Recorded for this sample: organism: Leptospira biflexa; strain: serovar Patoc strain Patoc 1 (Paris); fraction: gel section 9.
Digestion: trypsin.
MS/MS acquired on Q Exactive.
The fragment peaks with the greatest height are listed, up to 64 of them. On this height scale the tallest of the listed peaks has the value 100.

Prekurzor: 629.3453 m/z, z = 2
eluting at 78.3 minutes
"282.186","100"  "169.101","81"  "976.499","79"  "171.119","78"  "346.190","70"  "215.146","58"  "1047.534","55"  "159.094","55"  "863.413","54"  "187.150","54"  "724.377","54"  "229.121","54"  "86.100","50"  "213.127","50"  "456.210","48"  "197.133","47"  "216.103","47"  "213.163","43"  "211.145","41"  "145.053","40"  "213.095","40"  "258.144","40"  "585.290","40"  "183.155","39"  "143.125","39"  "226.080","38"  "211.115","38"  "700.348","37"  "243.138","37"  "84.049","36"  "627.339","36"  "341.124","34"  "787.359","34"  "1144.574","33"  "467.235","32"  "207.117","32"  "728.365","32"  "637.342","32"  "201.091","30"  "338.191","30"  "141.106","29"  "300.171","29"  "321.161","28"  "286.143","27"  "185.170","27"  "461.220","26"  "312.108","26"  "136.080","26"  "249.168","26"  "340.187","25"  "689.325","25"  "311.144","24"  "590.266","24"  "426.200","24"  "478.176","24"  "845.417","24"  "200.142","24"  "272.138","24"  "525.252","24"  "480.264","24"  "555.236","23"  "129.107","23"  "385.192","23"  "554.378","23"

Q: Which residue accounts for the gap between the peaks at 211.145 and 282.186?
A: Gap of 71.041 observed, consistent with residue mass 71.037 for alanine (A).

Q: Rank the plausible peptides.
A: IPAIYSQFYR
Chance of being right: 0.99
Not ruled out: none

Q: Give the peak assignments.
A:
m/z 86.100: a1
m/z 136.080: immonium Y
m/z 183.155: a2
m/z 211.145: b2
m/z 282.186: b3
m/z 321.161: y2-NH3
m/z 338.191: y2
m/z 700.348: y5
m/z 845.417: y6-H2O
m/z 863.413: y6
m/z 976.499: y7
m/z 1047.534: y8
m/z 1144.574: y9

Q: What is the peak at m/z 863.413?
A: At m/z 863.413: y6, corresponding to the last 6 residues (YSQFYR), charge 1+.